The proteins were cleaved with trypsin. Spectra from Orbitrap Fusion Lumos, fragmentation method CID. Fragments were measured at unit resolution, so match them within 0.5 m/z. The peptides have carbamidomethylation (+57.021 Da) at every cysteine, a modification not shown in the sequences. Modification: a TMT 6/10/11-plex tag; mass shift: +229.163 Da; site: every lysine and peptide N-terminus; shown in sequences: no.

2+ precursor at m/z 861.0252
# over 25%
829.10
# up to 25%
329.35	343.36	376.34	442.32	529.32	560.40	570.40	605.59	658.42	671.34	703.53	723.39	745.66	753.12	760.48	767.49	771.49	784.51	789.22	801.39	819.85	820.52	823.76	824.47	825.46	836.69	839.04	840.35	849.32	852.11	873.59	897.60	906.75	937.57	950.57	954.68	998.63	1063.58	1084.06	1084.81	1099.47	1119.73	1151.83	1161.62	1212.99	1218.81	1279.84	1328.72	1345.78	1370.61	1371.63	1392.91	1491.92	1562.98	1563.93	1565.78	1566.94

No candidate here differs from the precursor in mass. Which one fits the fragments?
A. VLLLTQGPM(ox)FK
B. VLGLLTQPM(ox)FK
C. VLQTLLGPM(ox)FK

The peptide is VLQTLLGPM(ox)FK (C). b and y ions matched: 10 for A, 8 for B and 15 for C.

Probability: 99%
Identified fragments: 376.34 is y1; 570.40 is b3; 671.34 is b4; 784.51 is b5; 824.47 is y5; 825.46 is y5 isotope; 852.11 is prec-H2O^2+; 897.60 is b6; 954.68 is b7; 1151.83 is y8; 1345.78 is b10